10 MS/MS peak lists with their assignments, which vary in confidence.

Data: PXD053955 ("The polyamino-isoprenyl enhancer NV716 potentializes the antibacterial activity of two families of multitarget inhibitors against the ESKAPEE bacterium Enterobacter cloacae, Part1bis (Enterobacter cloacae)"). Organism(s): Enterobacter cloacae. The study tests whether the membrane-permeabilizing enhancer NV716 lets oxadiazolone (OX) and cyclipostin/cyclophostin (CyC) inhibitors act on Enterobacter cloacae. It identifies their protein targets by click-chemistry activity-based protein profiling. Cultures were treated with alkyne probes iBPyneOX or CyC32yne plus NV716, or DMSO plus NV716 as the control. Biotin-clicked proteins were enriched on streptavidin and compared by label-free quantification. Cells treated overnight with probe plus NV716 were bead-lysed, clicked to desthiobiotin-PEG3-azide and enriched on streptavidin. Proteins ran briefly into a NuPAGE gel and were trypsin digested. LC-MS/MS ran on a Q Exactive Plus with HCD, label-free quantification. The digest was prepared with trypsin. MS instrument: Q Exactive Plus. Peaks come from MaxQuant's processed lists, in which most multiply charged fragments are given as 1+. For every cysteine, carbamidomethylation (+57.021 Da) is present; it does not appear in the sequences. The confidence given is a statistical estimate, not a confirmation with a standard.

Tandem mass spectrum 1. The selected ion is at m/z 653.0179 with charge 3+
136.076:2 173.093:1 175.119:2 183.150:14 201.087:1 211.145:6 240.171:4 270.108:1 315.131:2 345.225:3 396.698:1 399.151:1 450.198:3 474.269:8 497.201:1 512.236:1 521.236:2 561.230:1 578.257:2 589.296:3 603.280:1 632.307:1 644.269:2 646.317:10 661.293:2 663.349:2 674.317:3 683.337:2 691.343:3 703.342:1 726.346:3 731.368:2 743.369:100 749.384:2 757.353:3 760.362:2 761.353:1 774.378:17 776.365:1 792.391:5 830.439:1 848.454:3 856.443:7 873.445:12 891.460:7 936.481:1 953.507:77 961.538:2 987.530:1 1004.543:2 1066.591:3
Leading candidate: [+43.0058]-YDKAGITVLPIPGDELGR
Conf.: low
Alternatives: YDK[+43.0058]AGITVLPIPGDELGR (very low)
The doubt is over which residue is modified.
Annotated peaks, taking the likeliest candidate: Y immonium = 136.08, y1 = 175.12, int(LP-CO) = 183.15, int(LP) = 211.15, int(PGD) = 270.11, y3 = 345.23, b7++ = 396.70, int(PGDE) = 399.15, b3 = 450.20, y4 = 474.27, int(PGDEL) = 512.24, b4 = 521.24, b5-NH3 = 561.23, b5 = 578.26, y5 = 589.30, y6 = 646.32, a6 = 663.35, b6-NH3 = 674.32, b6 = 691.34, y7-NH3 = 726.35, y7 = 743.37, b7-H2O = 774.38, b7 = 792.39, b8-H2O = 873.45, b8 = 891.46, y9-NH3 = 936.48, y9 = 953.51, b9 = 1004.54, y10 = 1066.59

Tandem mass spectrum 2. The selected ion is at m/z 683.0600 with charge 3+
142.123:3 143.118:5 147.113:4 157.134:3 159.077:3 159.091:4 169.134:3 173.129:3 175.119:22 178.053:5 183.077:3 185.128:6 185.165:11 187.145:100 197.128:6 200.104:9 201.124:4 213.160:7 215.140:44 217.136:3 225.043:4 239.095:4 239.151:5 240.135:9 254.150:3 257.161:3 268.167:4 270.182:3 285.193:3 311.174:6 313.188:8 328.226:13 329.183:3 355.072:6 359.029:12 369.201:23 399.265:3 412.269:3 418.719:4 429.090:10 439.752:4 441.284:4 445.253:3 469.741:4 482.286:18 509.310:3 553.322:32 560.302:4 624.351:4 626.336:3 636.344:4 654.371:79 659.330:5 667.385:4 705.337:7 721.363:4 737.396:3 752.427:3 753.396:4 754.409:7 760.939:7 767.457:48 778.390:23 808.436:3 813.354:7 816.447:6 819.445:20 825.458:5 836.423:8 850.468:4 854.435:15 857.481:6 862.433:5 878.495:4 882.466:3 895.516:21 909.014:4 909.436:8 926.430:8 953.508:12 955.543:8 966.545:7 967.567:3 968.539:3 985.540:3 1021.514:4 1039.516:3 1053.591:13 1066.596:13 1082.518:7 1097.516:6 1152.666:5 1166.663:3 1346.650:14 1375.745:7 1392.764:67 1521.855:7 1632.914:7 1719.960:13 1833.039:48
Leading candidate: TILAQKPELSAQLTAIGHR
Conf.: very high
Monoisotopic mass: 2046.1586 Da
Intensity explained: 62%
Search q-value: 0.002
Taxon: Enterobacter cloacae
Termini: one end was not made by the enzyme
Annotated peaks: int(LA-CO) = 157.13, int(SA) = 159.08, int(LS-CO) = 173.13, y1 = 175.12, int(LA) = 185.13, a2 = 187.15, b2-H2O = 197.13, int(AQ) = 200.10, int(LS) = 201.12, b2 = 215.14, int(QK) = 257.16, int(LAQ) = 313.19, b3 = 328.23, y3 = 369.20, b4 = 399.27, y8-NH3++ = 439.75, int(LAQK) = 441.28, y4 = 482.29, b5-H2O = 509.31, y5 = 553.32, y6 = 654.37, y14-NH3++ = 752.43, y14++ = 760.94, y7 = 767.46, y15-NH3++ = 816.45, y8-NH3 = 878.50, y8 = 895.52, y9 = 966.55, y10 = 1053.59, b11 = 1152.67, y11 = 1166.66, y13-NH3 = 1375.75, y13 = 1392.76, y16 = 1719.96, y17 = 1833.04

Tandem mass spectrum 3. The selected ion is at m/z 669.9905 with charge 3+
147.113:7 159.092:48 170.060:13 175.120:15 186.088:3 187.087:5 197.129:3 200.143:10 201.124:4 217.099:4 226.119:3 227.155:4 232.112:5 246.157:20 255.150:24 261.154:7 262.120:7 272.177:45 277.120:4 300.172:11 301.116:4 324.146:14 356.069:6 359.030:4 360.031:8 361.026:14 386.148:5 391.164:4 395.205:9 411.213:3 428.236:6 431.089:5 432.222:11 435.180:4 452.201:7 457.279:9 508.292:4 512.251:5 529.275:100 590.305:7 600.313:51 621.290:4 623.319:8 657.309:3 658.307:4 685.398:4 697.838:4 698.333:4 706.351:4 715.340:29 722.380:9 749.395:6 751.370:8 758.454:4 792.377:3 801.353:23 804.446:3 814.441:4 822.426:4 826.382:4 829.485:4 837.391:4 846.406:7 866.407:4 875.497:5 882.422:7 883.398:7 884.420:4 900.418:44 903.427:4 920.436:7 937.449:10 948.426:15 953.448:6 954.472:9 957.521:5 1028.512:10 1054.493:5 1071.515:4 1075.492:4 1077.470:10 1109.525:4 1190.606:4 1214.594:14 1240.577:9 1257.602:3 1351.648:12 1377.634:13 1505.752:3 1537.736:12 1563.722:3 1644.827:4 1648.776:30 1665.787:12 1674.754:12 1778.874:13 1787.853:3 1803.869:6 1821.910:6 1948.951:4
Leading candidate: WLQWHWK[+43.0058]GQDAPGEAR
Conf.: high
Monoisotopic mass: 2006.9500 Da
Intensity explained: 48%
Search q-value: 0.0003
Annotated peaks: W immonium = 159.09, y1 = 175.12, int(GQ) = 186.09, int(APG) = 226.12, y2 = 246.16, a2 = 272.18, b2 = 300.17, int(GQD) = 301.12, int(WH) = 324.15, y4 = 432.22, y5-NH3 = 512.25, y5 = 529.28, y6 = 600.31, y12++ = 697.84, y7 = 715.34, b5 = 751.37, y9-NH3 = 883.40, y9 = 900.42, b6 = 937.45, y10-NH3 = 1054.49, y10 = 1071.52, y11-NH3 = 1240.58, y11 = 1257.60, y12-NH3 = 1377.63, y13-NH3 = 1563.72, y15-H2O = 1803.87

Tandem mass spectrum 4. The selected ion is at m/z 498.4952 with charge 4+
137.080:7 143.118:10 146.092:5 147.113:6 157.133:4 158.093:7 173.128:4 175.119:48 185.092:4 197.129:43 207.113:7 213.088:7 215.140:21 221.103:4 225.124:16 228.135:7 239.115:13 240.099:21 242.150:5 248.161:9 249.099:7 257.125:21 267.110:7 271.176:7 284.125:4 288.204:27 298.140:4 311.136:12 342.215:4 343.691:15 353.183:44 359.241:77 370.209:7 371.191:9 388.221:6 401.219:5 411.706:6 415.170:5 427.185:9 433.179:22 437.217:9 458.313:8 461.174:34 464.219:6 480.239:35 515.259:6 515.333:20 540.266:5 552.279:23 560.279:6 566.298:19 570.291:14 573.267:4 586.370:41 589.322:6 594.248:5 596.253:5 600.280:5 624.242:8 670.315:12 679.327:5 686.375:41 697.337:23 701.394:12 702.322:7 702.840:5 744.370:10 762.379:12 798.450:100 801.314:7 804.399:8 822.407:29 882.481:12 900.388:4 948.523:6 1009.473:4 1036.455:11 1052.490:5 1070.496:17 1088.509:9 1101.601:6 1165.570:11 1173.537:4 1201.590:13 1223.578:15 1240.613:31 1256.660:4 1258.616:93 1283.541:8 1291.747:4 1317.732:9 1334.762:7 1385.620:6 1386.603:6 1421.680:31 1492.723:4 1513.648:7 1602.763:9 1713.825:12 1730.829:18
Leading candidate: EIQQAYGIEHPDAGVALR, carrying an aluminium ion in place of three protons (+23.958 Da) at an undetermined site
Conf.: high
Annotated peaks: y1-NH3 = 158.09, y1 = 175.12, a2 = 215.14, b2-H2O = 225.12, int(AGV) = 228.14, int(EH-CO) = 239.12, int(IQ) = 242.15, int(EH-H2O) = 249.10, int(QQ) = 257.13, int(EH) = 267.11, y2-NH3 = 271.18, y2 = 288.20, y3-NH3 = 342.22, b3-H2O = 353.18, y3 = 359.24, int(IQQ) = 370.21, b3 = 371.19, y8++ = 411.71, int(GIEH) = 437.22, y4 = 458.31, y9++ = 480.24, y5 = 515.33, b5-H2O = 552.28, b5 = 570.29, y6 = 586.37, y8-H2O = 804.40, y8 = 822.41, y10-H2O = 1070.50, y10 = 1088.51, y11 = 1201.59, y12-H2O = 1240.61, y12 = 1258.62, y13 = 1421.68, y14 = 1492.72, y15-H2O = 1602.76, y16-H2O = 1730.83

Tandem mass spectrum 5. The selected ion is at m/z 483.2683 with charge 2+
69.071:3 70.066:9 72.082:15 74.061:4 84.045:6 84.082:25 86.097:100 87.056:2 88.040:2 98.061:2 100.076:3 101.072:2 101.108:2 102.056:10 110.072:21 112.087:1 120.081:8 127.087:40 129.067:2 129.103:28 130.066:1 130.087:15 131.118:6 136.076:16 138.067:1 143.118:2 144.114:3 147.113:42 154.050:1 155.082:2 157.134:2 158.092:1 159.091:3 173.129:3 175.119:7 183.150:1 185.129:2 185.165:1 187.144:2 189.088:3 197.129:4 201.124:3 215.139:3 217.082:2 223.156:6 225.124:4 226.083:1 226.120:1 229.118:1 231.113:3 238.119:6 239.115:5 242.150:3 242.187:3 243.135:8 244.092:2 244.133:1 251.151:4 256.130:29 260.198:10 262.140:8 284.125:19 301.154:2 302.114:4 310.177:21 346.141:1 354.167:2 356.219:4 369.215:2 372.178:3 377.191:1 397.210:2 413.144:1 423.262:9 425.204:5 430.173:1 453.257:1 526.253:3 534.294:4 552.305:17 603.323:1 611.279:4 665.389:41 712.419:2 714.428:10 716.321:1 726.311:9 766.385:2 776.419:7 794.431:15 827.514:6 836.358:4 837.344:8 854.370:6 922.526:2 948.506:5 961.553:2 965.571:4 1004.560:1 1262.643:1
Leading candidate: K[+43.0058]EIEIYK
Conf.: high
Monoisotopic mass: 964.5229 Da
Intensity explained: 55%
Annotated peaks: E-H2O immonium = 84.05, K-NH3 immonium = 84.08, L/I immonium = 86.10, K immonium = 101.11, E immonium = 102.06, y1-H2O = 129.10, y1-NH3 = 130.09, Y immonium = 136.08, a1 = 144.11, y1 = 147.11, int(EI-CO) = 215.14, int(EI-H2O) = 225.12, int(EI) = 243.14, b2-NH3 = 284.13, b2 = 301.15, y2 = 310.18, int(EIE-H2O) = 354.17, int(IEI) = 356.22, int(EIE) = 372.18, b3-NH3 = 397.21, y3 = 423.26, b4-NH3 = 526.25, y4-H2O = 534.29, y4 = 552.31, y5 = 665.39, y6-H2O = 776.42, y6 = 794.43

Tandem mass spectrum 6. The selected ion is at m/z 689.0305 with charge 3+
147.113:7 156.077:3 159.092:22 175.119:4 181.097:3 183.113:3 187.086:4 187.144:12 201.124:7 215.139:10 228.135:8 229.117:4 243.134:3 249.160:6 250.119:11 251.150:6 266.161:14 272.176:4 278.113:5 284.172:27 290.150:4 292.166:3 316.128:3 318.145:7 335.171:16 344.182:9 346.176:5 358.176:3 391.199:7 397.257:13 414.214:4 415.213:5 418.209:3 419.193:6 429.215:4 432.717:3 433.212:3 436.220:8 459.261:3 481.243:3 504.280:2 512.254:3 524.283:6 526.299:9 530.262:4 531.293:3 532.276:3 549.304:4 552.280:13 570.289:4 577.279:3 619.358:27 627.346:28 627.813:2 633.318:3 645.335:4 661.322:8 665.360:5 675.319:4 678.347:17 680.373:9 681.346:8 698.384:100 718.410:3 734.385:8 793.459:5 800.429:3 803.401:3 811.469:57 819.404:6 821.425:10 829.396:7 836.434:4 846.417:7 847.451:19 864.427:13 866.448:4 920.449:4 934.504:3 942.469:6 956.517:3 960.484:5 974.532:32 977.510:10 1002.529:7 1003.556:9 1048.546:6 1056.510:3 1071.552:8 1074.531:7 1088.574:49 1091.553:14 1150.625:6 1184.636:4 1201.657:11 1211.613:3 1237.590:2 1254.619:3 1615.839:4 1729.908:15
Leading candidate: [+43.0058]-YKTLEWLNYIATELHK
Conf.: high
Monoisotopic mass: 2064.0680 Da
Intensity explained: 70%
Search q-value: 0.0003
Annotated peaks: y1 = 147.11, W immonium = 159.09, int(TL-CO) = 187.14, int(TL) = 215.14, int(LN) = 228.14, int(LE) = 243.13, int(NY-CO) = 250.12, int(LH) = 251.15, y2-H2O = 266.16, int(NY) = 278.11, y2 = 284.17, int(EW) = 316.13, b2-NH3 = 318.15, b2 = 335.17, int(TLE) = 344.18, int(LNY) = 391.20, y3 = 397.26, int(WLN) = 414.21, b3-H2O = 418.21, b3-NH3 = 419.19, int(LEW) = 429.22, b6++ = 432.72, b3 = 436.22, int(TELH) = 481.24, int(LNYI) = 504.28, y4 = 526.30, int(TLEW) = 530.26, b4-H2O = 531.29, b4-NH3 = 532.28, b4 = 549.30, int(WLNY) = 577.28, y5 = 627.35, b9++ = 627.81, b5-NH3 = 661.32, b5 = 678.35, y6-H2O = 680.37, y6 = 698.38, y7-H2O = 793.46, y7 = 811.47, a6 = 836.43, b6-H2O = 846.42, b6 = 864.43, y8-H2O = 956.52, b7-NH3 = 960.48, y8 = 974.53, b7 = 977.51, y9-NH3 = 1071.55, b8-NH3 = 1074.53, y9 = 1088.57, b8 = 1091.55, y10-NH3 = 1184.64, y10 = 1201.66, b9-NH3 = 1237.59, b9 = 1254.62

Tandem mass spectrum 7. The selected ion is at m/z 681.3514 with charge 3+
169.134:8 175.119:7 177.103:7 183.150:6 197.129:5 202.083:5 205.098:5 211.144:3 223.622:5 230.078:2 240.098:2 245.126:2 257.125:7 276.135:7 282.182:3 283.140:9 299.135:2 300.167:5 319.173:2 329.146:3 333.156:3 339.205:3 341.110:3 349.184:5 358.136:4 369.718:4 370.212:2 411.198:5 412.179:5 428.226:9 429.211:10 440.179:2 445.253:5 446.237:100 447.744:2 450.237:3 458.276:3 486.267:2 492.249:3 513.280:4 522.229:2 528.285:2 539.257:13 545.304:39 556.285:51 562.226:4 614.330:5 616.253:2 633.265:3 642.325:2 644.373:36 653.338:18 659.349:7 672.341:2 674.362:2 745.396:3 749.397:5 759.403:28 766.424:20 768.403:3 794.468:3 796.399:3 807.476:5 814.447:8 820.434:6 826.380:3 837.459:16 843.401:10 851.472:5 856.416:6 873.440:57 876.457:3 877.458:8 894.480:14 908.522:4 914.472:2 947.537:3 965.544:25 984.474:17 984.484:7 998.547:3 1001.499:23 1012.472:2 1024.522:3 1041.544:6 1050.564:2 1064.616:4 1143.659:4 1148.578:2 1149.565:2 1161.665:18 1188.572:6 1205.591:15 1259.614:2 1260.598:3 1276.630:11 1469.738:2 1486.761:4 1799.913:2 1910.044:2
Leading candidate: [+43.0058]-KQQQPLAGFQNDVVPSSR
Conf.: high
Monoisotopic mass: 2041.0341 Da
Intensity explained: 77%
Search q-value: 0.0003
Taxon: Enterobacter cloacae
Annotated peaks: int(VP-CO) = 169.13, y1 = 175.12, int(GF-CO) = 177.10, int(PL-CO) = 183.15, int(VP) = 197.13, int(ND-CO) = 202.08, int(GF) = 205.10, int(PL) = 211.14, y4++ = 223.62, int(ND) = 230.08, y2-NH3 = 245.13, int(QQ) = 257.13, int(FQ) = 276.14, int(PLA) = 282.18, b2-NH3 = 283.14, b2 = 300.17, int(NDV) = 329.15, int(GFQ) = 333.16, int(QPL) = 339.21, y3 = 349.18, int(QND) = 358.14, b3-NH3 = 411.20, b3 = 428.23, y4-NH3 = 429.21, y4 = 446.24, b8++ = 447.74, y9-H2O++ = 492.25, b4-NH3 = 539.26, y5 = 545.30, b4 = 556.29, int(PLAGFQ) = 614.33, b11++ = 642.33, y6 = 644.37, b5 = 653.34, b6-NH3 = 749.40, y7 = 759.40, b6 = 766.42, b7-NH3 = 820.43, b7 = 837.46, y8-NH3 = 856.42, y8 = 873.44, b8-NH3 = 877.46, b8 = 894.48, y9-NH3 = 984.47, y9 = 1001.50, b9-NH3 = 1024.52, b9 = 1041.54, y10 = 1148.58, y11-NH3 = 1188.57, y11 = 1205.59, y12-NH3 = 1259.61, y12 = 1276.63, y14-NH3 = 1469.74, y14 = 1486.76

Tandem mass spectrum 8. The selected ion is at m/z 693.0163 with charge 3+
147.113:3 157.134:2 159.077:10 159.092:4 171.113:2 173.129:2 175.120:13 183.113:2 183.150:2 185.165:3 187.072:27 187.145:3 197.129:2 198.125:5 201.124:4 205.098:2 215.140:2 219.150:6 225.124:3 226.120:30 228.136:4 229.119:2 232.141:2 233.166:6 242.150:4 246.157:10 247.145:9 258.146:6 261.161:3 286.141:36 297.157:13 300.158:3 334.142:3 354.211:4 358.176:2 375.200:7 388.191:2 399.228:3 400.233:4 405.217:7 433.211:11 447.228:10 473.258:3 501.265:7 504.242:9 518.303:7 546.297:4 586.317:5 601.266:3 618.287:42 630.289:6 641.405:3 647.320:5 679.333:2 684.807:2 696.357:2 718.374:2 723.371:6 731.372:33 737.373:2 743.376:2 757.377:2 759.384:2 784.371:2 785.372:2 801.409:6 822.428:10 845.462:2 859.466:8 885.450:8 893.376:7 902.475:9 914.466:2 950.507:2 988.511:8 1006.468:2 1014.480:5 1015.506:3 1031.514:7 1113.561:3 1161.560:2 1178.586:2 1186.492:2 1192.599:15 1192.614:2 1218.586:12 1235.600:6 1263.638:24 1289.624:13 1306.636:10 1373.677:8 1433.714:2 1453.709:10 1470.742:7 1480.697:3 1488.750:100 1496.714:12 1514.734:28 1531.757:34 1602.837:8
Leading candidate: GEVFLPQAGFEK[+43.0058]INEEAR
Conf.: high
Monoisotopic mass: 2076.0276 Da
Intensity explained: 56%
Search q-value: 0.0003
Taxon: Enterobacter cloacae
Annotated peaks: a2 = 159.08, y1 = 175.12, b2 = 187.07, int(PQ-CO) = 198.13, int(EV-CO) = 201.12, int(GF) = 205.10, int(VF-CO) = 219.15, int(PQ) = 226.12, int(IN) = 228.14, int(EV) = 229.12, int(FL-CO) = 233.17, y2 = 246.16, int(VF) = 247.15, a3 = 258.15, int(FL) = 261.16, b3 = 286.14, int(PQA) = 297.16, int(GFE) = 334.14, y3-NH3 = 358.18, y3 = 375.20, a4 = 405.22, b4 = 433.21, y4 = 504.24, a5 = 518.30, b5 = 546.30, y5-NH3 = 601.27, y5 = 618.29, int(PQAGFE) = 630.29, y6 = 731.37, y13-H2O++ = 757.38, y7-NH3 = 885.45, y7 = 902.48, y8-NH3 = 1014.48, y8 = 1031.51, y9-NH3 = 1161.56, y9 = 1178.59, y10-NH3 = 1218.59, y10 = 1235.60, y11-NH3 = 1289.62, y11 = 1306.64, y13-NH3 = 1514.73, y13 = 1531.76

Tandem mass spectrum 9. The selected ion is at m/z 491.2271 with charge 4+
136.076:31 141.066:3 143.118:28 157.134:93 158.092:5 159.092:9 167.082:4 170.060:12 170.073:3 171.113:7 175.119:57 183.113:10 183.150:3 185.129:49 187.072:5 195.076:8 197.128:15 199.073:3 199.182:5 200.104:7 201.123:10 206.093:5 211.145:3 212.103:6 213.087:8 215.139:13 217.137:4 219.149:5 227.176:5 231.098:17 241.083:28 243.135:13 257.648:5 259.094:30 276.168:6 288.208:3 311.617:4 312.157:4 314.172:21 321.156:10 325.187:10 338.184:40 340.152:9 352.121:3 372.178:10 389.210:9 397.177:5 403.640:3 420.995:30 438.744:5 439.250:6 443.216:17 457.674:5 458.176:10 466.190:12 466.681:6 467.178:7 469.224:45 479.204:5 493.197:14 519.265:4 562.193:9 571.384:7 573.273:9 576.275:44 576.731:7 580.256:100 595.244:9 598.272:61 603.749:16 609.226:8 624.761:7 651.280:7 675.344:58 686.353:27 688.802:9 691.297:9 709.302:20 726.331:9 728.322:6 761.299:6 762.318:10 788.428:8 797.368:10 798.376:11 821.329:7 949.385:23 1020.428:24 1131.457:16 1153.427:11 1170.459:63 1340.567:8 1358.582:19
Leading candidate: ALEEVGLTEAQAQEMYR, carrying an aluminium ion in place of three protons (+23.958 Da) at an undetermined site
Conf.: high
Annotated peaks: Y immonium = 136.08, a2 = 157.13, y1-NH3 = 158.09, y1 = 175.12, b2 = 185.13, y4++ = 311.62, b3 = 314.17, y2-NH3 = 321.16, y2 = 338.18, int(LEE) = 372.18, b4 = 443.22, y7-H2O++ = 466.19, y7-NH3++ = 466.68, y3 = 469.22, y6 = 821.33, y7 = 949.39, y8 = 1020.43, y9-H2O = 1131.46

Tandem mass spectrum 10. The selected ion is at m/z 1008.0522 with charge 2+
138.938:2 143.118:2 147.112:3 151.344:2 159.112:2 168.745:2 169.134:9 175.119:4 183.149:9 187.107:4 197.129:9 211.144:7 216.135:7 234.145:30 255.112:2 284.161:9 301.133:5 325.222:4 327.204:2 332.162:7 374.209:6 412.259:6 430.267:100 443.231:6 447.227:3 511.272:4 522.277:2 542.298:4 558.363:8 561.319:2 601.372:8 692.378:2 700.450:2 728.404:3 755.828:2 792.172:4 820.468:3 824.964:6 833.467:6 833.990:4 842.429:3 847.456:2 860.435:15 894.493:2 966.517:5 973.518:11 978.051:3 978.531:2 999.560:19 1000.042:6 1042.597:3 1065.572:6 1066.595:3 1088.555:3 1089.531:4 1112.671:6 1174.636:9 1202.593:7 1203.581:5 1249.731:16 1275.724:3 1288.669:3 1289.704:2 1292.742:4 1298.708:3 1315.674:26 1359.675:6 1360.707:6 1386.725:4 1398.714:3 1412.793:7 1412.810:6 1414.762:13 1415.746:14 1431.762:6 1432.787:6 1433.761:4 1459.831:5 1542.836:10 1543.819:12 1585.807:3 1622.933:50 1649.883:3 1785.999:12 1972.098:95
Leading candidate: VSYPIYHIDNIVK[+43.0058]PVSK
Conf.: high
Monoisotopic mass: 2014.0888 Da
Intensity explained: 41%
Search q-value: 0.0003
Annotated peaks: y1 = 147.11, a2 = 159.11, b2 = 187.11, y2-H2O = 216.14, y2 = 234.15, int(PVS) = 284.16, int(NIV) = 327.20, b3-H2O = 332.16, int(YPI) = 374.21, y4-H2O = 412.26, y4 = 430.27, b4 = 447.23, int(PIYH) = 511.27, b5-H2O = 542.30, y5 = 601.37, y12++ = 728.40, y14-NH3++ = 824.96, y14++ = 833.47, b7-H2O = 842.43, b7 = 860.44, b8 = 973.52, y9 = 1042.60, b9 = 1088.56, b10 = 1202.59, y11-NH3 = 1275.72, y11 = 1292.74, b11 = 1315.67, b12 = 1414.76